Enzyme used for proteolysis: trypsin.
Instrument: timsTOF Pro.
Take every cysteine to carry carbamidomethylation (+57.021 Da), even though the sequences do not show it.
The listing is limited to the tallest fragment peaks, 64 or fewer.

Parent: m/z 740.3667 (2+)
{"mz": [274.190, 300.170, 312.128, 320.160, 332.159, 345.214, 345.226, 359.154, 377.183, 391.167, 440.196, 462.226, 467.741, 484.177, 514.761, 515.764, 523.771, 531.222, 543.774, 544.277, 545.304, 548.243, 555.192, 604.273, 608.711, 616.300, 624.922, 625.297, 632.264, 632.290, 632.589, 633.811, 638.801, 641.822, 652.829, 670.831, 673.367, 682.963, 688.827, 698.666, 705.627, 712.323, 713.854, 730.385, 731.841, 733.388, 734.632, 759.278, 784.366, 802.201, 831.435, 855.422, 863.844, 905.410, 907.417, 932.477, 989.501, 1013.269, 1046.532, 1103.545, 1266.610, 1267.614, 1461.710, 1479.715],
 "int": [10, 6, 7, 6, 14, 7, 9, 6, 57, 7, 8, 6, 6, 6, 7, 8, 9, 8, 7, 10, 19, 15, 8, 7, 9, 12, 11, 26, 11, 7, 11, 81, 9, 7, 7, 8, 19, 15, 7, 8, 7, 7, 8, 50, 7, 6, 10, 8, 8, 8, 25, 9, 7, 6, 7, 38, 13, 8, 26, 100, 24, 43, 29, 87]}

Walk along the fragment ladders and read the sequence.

Charge 2+ and m/z 740.3667 put the neutral mass of the precursor at 1478.719 Da.

y ions: C-terminus first, starting mass water plus a proton (19.018):
y2 274.190: +255.172 = possibly R + V (order not shown)
y3 345.226: +71.036 = A
y5 545.304: +200.078 = possibly A + E (order not shown)
y6 673.367: +128.063 = Q
y7 730.385: +57.018 = G
y8 831.435: +101.050 = T
y9 932.477: +101.042 = T
y10 989.501: +57.024 = G
y11 1046.532: +57.031 = G
y12 1103.545: +57.013 = G
y13 1266.610: +163.065 = Y
MH+ exceeds the last y ion by 213.12, corresponding to possibly G + R, or N + V (order not shown)

Take a proton (1.007) as the start and read the b series from the N-terminus:
b(n) 377.183: +376.176 = an unassigned stretch
b(n) 548.243: +171.060 = possibly G + N (order not shown)

That gives <gap 213.12>YGGGTTGQ<gap 200.078>A<gap 255.172>; these steps do not settle the rest.

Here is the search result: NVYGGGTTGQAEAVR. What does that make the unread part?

Gap 213.12 -> NV (213.111)
Gap 200.078 -> AE (200.080)
Gap 255.172 -> VR (255.170)
The whole peptide comes to 1478.711 Da, against 1478.719 measured.

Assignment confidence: very high
Matched peaks: 274.19 y2, 320.16 internal VYG, 345.23 y3, 377.18 b3, 514.76 y11-H2O^2, 523.77 y11^2, 531.22 b6-NH3, 545.30 y5, 548.24 b6, 625.30 y13-NH3^2, 632.26 b7-NH3, 633.81 y13^2, 673.37 y6, 730.39 y7, 731.84 precursor-NH3^2, 831.44 y8, 932.48 y9, 989.50 y10, 1046.53 y11, 1103.55 y12, 1266.61 y13, 1479.72 precursor